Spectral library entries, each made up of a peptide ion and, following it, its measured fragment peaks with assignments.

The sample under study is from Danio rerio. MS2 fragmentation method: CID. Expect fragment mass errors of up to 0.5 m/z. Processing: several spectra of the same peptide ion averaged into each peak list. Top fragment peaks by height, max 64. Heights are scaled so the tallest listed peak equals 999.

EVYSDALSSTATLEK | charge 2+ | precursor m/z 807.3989
(489.2, 142),
(490.4, 509) y4+,
(593.8, 159),
(647.4, 274) b6-H2O+,
(665.4, 145) b6+,
(675.2, 220),
(685.8, 165),
(691.2, 213),
(693.4, 330) y13++,
(695.2, 126),
(725.2, 130),
(726.0, 235),
(728.2, 197),
(732.6, 145),
(742.4, 149),
(749.0, 358),
(749.4, 617) y7+,
(750.8, 340),
(751.4, 234),
(756.6, 237),
(759.2, 159),
(760.0, 150),
(760.4, 264) b7-H2O+,
(761.6, 484),
(762.4, 135),
(764.6, 289),
(765.8, 182),
(772.4, 140),
(778.0, 263),
(778.6, 300) b7+,
(779.6, 211),
(780.4, 294),
(781.4, 300),
(783.4, 262),
(787.4, 208),
(788.0, 377),
(789.4, 577),
(790.0, 402),
(791.0, 190),
(792.6, 222),
(796.0, 244),
(797.4, 173),
(797.8, 183),
(798.4, 517) precursor-H2O++,
(799.0, 191),
(799.6, 267),
(800.2, 228),
(836.6, 999) y8+,
(837.4, 491) y8+ 13C,
(838.4, 267),
(847.4, 273) b8-H2O+,
(865.4, 265) b8+,
(866.4, 163) b8+ 13C,
(931.2, 211),
(950.0, 256),
(1020.0, 238),
(1020.6, 160) y10+,
(1021.8, 135),
(1106.6, 171) b11-H2O+,
(1107.6, 152) b11-H2O+ 13C,
(1124.6, 165) b11+,
(1189.6, 142),
(1338.8, 218) b13+,
(1468.6, 168)
Assignment confidence: very strong

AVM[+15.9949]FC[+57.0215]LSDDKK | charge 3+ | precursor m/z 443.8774
(143.0, 68),
(171.0, 58) b2+,
(257.2, 25),
(275.2, 75) y2+,
(296.6, 21),
(318.2, 40) b3+,
(366.0, 27),
(387.2, 27),
(390.2, 23) y3+,
(420.2, 63),
(420.6, 34),
(422.6, 33),
(423.6, 24),
(428.8, 20),
(431.2, 36),
(432.2, 25),
(432.6, 27),
(433.2, 36),
(433.8, 35),
(434.2, 23),
(434.8, 26),
(436.2, 25),
(438.2, 34),
(438.8, 26),
(439.6, 25),
(465.2, 23) b4+,
(471.8, 22),
(486.2, 20),
(498.8, 24),
(505.4, 22),
(506.8, 197) y8++,
(507.2, 111),
(507.8, 68),
(519.0, 21),
(525.8, 22),
(528.2, 22),
(541.8, 51),
(542.4, 46),
(542.8, 25),
(548.2, 85),
(548.8, 79),
(549.2, 30),
(571.2, 41),
(571.8, 30),
(572.2, 21),
(572.8, 22),
(580.4, 999) y9++,
(580.8, 695),
(581.2, 374),
(582.2, 43),
(583.4, 21),
(591.2, 21),
(592.2, 45),
(593.2, 22),
(625.2, 34) b5+,
(626.4, 21),
(629.8, 43),
(630.2, 29),
(630.8, 25),
(705.4, 20) y6+,
(738.4, 32) b6+,
(770.4, 26),
(885.4, 37),
(886.4, 28)
Assignment confidence: very strong